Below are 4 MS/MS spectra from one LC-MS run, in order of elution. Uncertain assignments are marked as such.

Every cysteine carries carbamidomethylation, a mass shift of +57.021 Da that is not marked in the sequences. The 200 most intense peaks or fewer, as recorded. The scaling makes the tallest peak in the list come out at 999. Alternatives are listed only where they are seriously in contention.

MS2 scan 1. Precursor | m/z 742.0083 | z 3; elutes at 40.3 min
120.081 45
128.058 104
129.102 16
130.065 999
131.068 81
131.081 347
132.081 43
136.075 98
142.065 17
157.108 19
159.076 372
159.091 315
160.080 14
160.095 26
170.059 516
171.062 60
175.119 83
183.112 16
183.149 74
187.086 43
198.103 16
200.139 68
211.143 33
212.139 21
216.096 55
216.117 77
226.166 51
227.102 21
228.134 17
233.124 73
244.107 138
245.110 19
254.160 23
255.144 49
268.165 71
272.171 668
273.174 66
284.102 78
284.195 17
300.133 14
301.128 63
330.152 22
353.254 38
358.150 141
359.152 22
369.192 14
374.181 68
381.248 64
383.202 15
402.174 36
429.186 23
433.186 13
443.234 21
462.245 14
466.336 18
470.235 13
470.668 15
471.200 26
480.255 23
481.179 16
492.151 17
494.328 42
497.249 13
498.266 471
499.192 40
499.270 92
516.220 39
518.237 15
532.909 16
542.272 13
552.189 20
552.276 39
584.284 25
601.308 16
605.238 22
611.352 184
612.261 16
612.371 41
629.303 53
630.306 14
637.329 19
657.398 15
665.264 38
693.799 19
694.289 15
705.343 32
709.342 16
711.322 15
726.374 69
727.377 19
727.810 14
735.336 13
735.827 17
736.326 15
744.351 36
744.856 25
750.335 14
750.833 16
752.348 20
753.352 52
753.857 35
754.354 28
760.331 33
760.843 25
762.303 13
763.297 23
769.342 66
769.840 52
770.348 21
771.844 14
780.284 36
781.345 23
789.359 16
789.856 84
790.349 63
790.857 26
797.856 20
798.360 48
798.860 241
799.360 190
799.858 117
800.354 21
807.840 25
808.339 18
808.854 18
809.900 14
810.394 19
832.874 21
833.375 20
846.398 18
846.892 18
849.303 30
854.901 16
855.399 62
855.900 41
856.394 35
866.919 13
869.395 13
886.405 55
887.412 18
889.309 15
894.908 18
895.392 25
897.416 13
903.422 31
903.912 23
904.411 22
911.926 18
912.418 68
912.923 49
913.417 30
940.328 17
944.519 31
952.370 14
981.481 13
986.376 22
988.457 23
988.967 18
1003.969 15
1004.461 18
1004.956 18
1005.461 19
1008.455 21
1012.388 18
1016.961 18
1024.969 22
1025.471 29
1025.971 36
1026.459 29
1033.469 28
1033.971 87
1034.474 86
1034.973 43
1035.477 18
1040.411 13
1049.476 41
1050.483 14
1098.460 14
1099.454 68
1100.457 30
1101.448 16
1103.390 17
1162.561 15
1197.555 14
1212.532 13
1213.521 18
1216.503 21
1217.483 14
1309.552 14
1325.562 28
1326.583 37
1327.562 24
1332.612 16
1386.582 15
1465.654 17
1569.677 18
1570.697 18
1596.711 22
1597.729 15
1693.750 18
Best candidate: unidentified

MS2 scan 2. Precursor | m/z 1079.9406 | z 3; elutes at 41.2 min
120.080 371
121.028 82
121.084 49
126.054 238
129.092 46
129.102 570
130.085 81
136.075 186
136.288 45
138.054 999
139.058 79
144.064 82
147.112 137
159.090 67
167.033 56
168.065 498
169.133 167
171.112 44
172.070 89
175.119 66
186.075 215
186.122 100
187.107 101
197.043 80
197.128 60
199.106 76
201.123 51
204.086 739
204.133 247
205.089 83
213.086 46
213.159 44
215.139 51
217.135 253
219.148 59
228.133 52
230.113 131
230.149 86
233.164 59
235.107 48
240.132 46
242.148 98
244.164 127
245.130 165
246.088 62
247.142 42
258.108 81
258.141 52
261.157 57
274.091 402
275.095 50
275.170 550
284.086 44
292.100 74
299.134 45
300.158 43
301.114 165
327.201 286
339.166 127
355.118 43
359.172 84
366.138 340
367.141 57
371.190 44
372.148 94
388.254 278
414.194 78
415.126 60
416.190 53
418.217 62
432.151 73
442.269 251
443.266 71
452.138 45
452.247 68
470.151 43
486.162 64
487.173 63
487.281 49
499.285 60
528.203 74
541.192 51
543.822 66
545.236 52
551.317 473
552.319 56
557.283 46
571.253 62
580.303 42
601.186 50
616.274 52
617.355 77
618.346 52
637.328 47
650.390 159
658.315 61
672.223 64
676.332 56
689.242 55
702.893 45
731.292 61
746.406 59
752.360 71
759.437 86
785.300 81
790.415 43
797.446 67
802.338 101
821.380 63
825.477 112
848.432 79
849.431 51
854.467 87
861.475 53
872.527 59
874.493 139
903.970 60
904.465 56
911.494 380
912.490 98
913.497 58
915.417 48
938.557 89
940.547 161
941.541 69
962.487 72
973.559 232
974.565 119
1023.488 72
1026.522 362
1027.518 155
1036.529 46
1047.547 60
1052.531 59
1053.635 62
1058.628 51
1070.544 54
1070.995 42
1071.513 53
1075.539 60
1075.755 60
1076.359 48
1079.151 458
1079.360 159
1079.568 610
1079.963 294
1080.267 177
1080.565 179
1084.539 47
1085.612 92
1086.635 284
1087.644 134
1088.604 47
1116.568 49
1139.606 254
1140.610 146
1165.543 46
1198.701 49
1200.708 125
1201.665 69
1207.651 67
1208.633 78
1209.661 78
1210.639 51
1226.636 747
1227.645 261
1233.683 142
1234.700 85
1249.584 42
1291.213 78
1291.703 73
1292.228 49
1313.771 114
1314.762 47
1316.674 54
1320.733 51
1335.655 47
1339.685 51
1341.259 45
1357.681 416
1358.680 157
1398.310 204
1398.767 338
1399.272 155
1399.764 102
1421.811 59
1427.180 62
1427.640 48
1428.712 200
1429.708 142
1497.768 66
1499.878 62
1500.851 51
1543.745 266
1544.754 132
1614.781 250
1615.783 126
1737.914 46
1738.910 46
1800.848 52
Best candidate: FNRPFLVVIFSTSTQSVLFLGKVVDPTKP selected as M+1, strong, 90%
Matched intensity: 14% | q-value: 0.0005 | Source protein: Kallistatin (SERPINA4, P29622) | Species: Homo sapiens
Peaks accounted for:
* 244.164 = y2
* 442.269 = y4
* 557.283 = y5
* 940.547 = y9
* 1053.635 = y10
* 1200.708 = y11
* 1313.771 = y12
* 1499.878 = y14
* 418.217 = b3
* 258.141 = b4^2
* 874.493 = b7
* 973.559 = b8
* 487.281 = b8^2
* 1086.635 = b9
* 543.822 = b9^2
* 1233.683 = b10
* 617.355 = b10^2
* 1320.733 = b11
* 1421.811 = b12
* 1737.914 = b15
* 1291.213 = b23^2
* 327.201 = y3-H2O
* 702.893 = b12-NH3^2
* 746.406 = b13-NH3^2
* 903.970 = b16-H2O^2
* 120.080 = immonium F
* 121.084 = immonium F isotope
* 904.465 = b16-H2O^2 isotope
* 974.565 = b8 isotope
* 1087.644 = b9 isotope
* 1738.910 = b15 isotope

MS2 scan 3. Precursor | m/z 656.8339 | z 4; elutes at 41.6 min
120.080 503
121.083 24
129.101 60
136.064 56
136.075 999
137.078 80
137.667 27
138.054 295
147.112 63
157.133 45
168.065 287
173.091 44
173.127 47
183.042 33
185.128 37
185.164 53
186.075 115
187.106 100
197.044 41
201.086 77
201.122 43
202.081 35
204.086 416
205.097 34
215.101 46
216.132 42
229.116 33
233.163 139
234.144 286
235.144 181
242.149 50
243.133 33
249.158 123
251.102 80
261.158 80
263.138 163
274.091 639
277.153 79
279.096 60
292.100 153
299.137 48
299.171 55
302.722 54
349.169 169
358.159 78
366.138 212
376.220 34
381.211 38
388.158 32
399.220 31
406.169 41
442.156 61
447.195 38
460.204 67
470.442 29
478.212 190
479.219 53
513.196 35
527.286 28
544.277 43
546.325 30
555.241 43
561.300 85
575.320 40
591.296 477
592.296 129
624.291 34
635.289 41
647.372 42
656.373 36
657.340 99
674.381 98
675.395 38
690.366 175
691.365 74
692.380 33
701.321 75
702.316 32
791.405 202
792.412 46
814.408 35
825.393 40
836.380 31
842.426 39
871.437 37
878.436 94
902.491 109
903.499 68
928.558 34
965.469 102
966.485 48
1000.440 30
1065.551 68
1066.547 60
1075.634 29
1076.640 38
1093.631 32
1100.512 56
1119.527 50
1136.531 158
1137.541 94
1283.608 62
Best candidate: VYLQGLIDCYLFGNSSTVLEDSK selected as M+3, strong, 90%
Matched intensity: 57% | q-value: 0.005 | Source protein: Serum amyloid A-4 protein (SAA4, P35542) | Species: Homo sapiens
Peaks accounted for:
* 147.112 = y1
* 234.144 = y2
* 349.169 = y3
* 478.212 = y4
* 591.296 = y5
* 690.366 = y6
* 791.405 = y7
* 878.436 = y8
* 965.469 = y9
* 1136.531 = y11
* 1283.608 = y12
* 263.138 = b2
* 376.220 = b3
* 561.300 = b5
* 674.381 = b6
* 902.491 = b8
* 129.101 = y1-H2O
* 216.132 = y2-H2O
* 460.204 = y4-H2O
* 544.277 = b5-NH3
* 235.144 = a2
* 173.127 = int(TV-CO)
* 201.122 = int(TV)
* 202.081 = int(NS)
* 205.097 = int(FG)
* 229.116 = int(ID)
* 233.163 = int(LF-CO)
* 242.149 = int(LQ)
* 243.133 = int(LE)
* 249.158 = int(YL-CO)
* 261.158 = int(LF)
* 277.153 = int(YL)
* 299.171 = int(LQG)
* 358.159 = int(LED)
* 399.220 = int(GLID)
* 406.169 = int(FGNS)
* 120.080 = immonium F
* 136.075 = immonium Y
* 121.083 = immonium F isotope
* 137.078 = immonium Y isotope
* 479.219 = y4 isotope
* 592.296 = y5 isotope
* 691.365 = y6 isotope
* 792.412 = y7 isotope
* 903.499 = b8 isotope
* 1137.541 = y11 isotope

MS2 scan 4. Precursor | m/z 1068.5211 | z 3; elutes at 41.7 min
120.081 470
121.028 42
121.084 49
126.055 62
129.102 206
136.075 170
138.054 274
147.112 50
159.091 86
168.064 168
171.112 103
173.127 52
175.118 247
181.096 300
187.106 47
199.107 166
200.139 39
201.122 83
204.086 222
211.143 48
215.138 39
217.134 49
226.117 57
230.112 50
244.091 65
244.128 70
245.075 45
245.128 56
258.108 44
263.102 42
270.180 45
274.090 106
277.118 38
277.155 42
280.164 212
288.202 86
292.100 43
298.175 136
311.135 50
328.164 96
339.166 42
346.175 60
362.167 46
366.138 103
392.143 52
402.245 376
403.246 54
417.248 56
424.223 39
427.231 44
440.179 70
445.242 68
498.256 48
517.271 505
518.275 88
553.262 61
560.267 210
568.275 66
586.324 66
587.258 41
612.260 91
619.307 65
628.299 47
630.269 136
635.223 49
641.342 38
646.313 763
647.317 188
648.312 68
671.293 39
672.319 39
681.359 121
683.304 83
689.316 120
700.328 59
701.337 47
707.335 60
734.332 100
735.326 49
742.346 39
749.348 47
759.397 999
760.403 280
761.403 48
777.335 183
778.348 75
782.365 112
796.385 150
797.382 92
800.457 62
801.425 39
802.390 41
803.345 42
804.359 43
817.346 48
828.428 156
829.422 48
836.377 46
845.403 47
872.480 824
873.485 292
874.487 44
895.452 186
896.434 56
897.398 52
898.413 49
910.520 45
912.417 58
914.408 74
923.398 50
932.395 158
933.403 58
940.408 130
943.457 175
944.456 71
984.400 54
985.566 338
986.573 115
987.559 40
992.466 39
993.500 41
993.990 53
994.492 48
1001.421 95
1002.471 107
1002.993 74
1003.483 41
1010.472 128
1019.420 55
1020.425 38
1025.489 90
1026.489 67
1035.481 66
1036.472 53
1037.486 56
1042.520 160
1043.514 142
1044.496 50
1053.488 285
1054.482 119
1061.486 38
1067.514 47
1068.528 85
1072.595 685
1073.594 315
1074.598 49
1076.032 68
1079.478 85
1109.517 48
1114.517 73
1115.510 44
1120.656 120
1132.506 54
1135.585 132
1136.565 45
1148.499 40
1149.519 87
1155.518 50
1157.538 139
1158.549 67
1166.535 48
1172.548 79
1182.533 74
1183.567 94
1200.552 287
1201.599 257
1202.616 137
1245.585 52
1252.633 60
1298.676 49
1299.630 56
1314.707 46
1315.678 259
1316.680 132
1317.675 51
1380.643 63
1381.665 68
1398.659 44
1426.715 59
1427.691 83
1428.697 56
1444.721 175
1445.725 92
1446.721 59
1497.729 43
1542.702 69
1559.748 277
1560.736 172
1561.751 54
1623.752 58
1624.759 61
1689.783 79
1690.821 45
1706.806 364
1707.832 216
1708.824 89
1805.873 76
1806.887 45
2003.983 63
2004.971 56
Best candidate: DVDK(+43.01)EFYLFPTVFDENESLLLEDNIR, weak, 45%; else (+43.01)-DVDKEFYLFPTVFDENESLLLEDNIR, very weak, 35%; else something else, very weak, 20%
Peaks accounted for for the leading candidate:
* 175.118 = y1
* 288.202 = y2
* 402.245 = y3
* 517.271 = y4
* 646.313 = y5
* 759.397 = y6
* 872.480 = y7
* 985.566 = y8
* 1072.595 = y9
* 1315.678 = y11
* 1444.721 = y12
* 1559.748 = y13
* 1706.806 = y14
* 1805.873 = y15
* 2003.983 = y17
* 1076.032 = y18^2
* 630.269 = b5
* 777.335 = b6
* 940.408 = b7
* 1053.488 = b8
* 1200.552 = b9
* 1398.659 = b11
* 1497.729 = b12
* 1166.535 = b19^2
* 628.299 = y5-H2O
* 1426.715 = y12-H2O
* 1427.691 = y12-NH3
* 1689.783 = y14-NH3
* 845.403 = y14-NH3^2
* 993.500 = y17-H2O^2
* 612.260 = b5-H2O
* 1035.481 = b8-H2O
* 1182.533 = b9-H2O
* 1380.643 = b11-H2O
* 187.106 = a2
* 749.348 = a6
* 1025.489 = a8
* 171.112 = int(PT-CO)
* 173.127 = int(TV-CO)
* 181.096 = int(PT-H2O)
* 199.107 = int(PT)
* 201.122 = int(TV)
* 217.134 = int(FP-CO)
* 244.091 = int(EN)
* 245.075 = int(DE)
* 245.128 = int(FP)
* 263.102 = int(FD)
* 277.118 = int(EF)
* 277.155 = int(YL)
* 280.164 = int(PTV-H2O)
* 298.175 = int(PTV)
* 311.135 = int(FY)
* 328.164 = int(FPT-H2O)
* 346.175 = int(FPT)
* 362.167 = int(VFD)
* 392.143 = int(FDE)
* 424.223 = int(FYL)
* 440.179 = int(EFY)
* 445.242 = int(FPTV)
* 553.262 = int(EFYL)
* 560.267 = int(PTVFD)
* 689.316 = int(PTVFDE)
* 120.081 = immonium F
* 136.075 = immonium Y
* 121.084 = immonium F isotope
* 403.246 = y3 isotope
* 518.275 = y4 isotope
* 647.317 = y5 isotope
* 760.403 = y6 isotope
* 761.403 = y6 2nd isotope
* 873.485 = y7 isotope
* 874.487 = y7 2nd isotope
* 986.573 = y8 isotope
* 1026.489 = a8 isotope
* 1054.482 = b8 isotope
* 1073.594 = y9 isotope
* 1074.598 = y9 2nd isotope
* 1316.680 = y11 isotope
* 1317.675 = y11 2nd isotope
* 1428.697 = y12-NH3 isotope
* 1445.725 = y12 isotope
* 1446.721 = y12 2nd isotope
* 1806.887 = y15 isotope
* 2004.971 = y17 isotope

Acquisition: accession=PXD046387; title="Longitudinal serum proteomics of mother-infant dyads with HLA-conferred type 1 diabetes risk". The sample analysed here came from Homo sapiens. Serum proteomes were profiled longitudinally in mother-infant dyads with HLA-conferred type 1 diabetes susceptibility, where infants were weaned to extensively hydrolyzed or regular infant formula. Maternal samples were taken in pregnancy, at delivery and postpartum, and infant samples from cord blood onward, to study feeding effects, dyad correlations and perinatal and age-related changes. Sample conditions: material: serum; clinical group: HLA-conferred type 1 diabetes risk; time: time of delivery. Cleavage enzyme: trypsin. Mass spectrometer: Q Exactive HF. Fragmentation method: HCD.